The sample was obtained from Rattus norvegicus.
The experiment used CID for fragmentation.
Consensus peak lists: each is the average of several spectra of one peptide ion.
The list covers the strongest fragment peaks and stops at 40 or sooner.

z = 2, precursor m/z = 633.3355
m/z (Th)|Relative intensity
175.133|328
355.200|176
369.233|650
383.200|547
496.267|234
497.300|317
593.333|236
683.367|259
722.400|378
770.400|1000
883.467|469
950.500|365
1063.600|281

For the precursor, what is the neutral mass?
1264.656 Da = 2 × (m/z − 1.00728).

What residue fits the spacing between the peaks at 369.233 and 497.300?
The two peaks differ by 128.067; this matches glutamine (Q), residue mass 128.059.

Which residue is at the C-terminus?
Arginine [R].

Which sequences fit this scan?
Q(pyro)SALISWQPPR
Posterior probability: 99%
Lower-ranked matches: none in contention

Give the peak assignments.
| m/z | ion |
|---|---|
| 369.233 | y3 |
| 497.300 | y4 |
| 683.367 | y5 |
| 770.400 | y6 |
| 883.467 | y7 |
| 383.200 | b4 |
| 496.267 | b5 |
| 355.200 | a4 |

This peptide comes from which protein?
Tenascin-R (Tnr, Q05546), residues 1053 to 1063.

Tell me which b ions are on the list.
b4 and b5.

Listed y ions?
y3, y4, y5, y6 and y7.